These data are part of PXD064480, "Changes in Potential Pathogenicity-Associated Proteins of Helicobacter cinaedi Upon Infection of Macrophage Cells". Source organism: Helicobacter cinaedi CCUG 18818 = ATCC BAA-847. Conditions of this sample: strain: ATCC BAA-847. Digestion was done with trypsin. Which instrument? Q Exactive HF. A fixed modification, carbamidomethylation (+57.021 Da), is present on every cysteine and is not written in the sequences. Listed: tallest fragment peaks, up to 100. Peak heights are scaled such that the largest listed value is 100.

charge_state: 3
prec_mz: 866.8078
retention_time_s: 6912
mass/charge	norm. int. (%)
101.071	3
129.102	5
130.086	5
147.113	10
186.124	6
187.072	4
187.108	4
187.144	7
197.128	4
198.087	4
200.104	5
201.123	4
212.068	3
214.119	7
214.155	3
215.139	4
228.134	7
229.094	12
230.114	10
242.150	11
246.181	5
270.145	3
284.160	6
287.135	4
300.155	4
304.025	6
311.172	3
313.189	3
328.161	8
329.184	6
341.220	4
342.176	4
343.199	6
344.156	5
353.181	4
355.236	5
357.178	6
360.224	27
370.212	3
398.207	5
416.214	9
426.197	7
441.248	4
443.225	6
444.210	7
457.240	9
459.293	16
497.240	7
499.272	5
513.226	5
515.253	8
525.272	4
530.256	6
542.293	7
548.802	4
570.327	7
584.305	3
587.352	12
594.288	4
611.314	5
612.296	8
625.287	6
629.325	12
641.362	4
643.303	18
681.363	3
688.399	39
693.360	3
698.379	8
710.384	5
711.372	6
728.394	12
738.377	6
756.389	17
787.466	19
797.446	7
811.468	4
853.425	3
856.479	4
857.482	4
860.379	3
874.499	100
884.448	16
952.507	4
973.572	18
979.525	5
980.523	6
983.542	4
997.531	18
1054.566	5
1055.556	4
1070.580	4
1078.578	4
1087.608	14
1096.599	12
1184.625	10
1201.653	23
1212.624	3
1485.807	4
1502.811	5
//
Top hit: ADIGSAQIQLVSTINNVSVTQVNVK
P(correct): 99%
Elemental formula: C111H192N32O39
Monoisotopic mass: 2597.4024 Da
Precursor mass error: -0.3 ppm
Matched intensity: 75%
Protein: Flagellin (flaB, A0AAI8MNV5)
Residues: 443-467
Protein's organism: Helicobacter cinaedi
Observed mass: 2597.402 Da
Labelled peaks: 874.499 is y(8) | 688.399 is y(6) | 360.224 is y(3) | 1201.653 is y(11) | 787.466 is y(7) | 643.303 is b(7) | 997.531 is b(10) | 973.572 is y(9) | 756.389 is b(8) | 459.293 is y(4) | 884.448 is b(9) | 1087.608 is y(10) | 1096.599 is b(11) | 728.394 is a(8) | 229.094 is NN internal | 587.352 is y(5) | 242.150 is QI internal | 147.113 is y(1) | 1184.625 is y(11)-NH3 | 230.114 is TQ internal | 416.214 is a(5) | 328.161 is NNV internal | 444.210 is b(5) | 187.144 is TI-CO internal | 497.240 is b(6)-H2O | 214.119 is NV internal | 426.197 is b(5)-H2O | 228.134 is IN internal | 570.327 is y(5)-NH3 | 329.184 is a(4) | 738.377 is b(8)-H2O | 443.225 is TINN internal | 186.124 is NV-CO internal | 980.523 is b(10)-H2O M+1 | 343.199 is y(3)-NH3 | 357.178 is b(4) | 129.102 is y(1)-H2O | 979.525 is b(10)-H2O | 200.104 is AQ internal | 1502.811 is y(14) | 355.236 is IQL internal | 344.156 is GSAQ internal | 130.086 is y(1)-NH3 | 246.181 is y(2) | 201.123 is VT internal | 342.176 is INN internal | 300.155 is b(3) | 441.248 is AQIQ internal | 341.220 is QLV internal | 215.139 is TI internal | 187.072 is b(2) | 187.108 is VS internal | 197.128 is TI-H2O internal | 1070.580 is y(10)-NH3 | 287.135 is SAQ internal | 313.189 is AQI internal | 101.071 is imm. Q | 214.155 is QI-CO internal